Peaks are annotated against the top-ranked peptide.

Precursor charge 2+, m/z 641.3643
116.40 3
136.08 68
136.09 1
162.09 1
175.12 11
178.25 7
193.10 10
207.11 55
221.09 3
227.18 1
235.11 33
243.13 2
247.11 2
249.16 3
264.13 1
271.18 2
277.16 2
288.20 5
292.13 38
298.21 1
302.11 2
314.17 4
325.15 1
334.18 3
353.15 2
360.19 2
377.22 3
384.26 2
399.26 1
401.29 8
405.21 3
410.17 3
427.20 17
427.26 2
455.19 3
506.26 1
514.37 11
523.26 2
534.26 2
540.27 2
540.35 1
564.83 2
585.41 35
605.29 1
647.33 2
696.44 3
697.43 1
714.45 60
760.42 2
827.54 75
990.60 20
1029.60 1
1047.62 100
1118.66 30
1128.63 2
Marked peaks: 175.12 [y1+], 288.20 [y2+], 401.29 [y3+], 514.37 [y4+], 585.41 [y5+], 714.45 [y6+], 827.54 [y7+], 990.60 [y8+], 1047.62 [y9+], 1118.66 [y10+], 235.11 [b2+], 292.13 [b3+], 455.19 [b4+], 271.18 [y2-NH3+], 384.26 [y3-NH3+], 696.44 [y6-H2O+], 1029.60 [y9-H2O+], 207.11 [a2+], 264.13 [a3+], 427.20 [a4+], 193.10 [internal-GY-CO], 221.09 [internal-GY], 227.18 [internal-LL], 243.13 [internal-LE], 249.16 [internal-YL-CO], 277.16 [internal-YL], 298.21 [internal-ALL], 314.17 [internal-LEA], 334.18 [internal-GYL], 405.21 [internal-AGYL], 427.26 [internal-LEAL], 136.08 [imm Y]
Candidate sequences:
1. YAGYLEALLIR (very high, 99%)
Modifications: none | Precursor error: +0.9 ppm | Intensity explained: 93% | From protein: Xylose isomerase (Moth_2026, Q2RGW7) | Residues: 353-363 | Species: Moorella thermoacetica | Observed mass: 1280.714 Da | Residues the ladder does not order: none

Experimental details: Taxonomy: Moorella thermoacetica ATCC 39073. Recorded for this sample: strain: ATCC 39073. The digestion used trypsin. The measurements used Orbitrap Fusion Lumos as the mass spectrometer and HCD for fragmentation.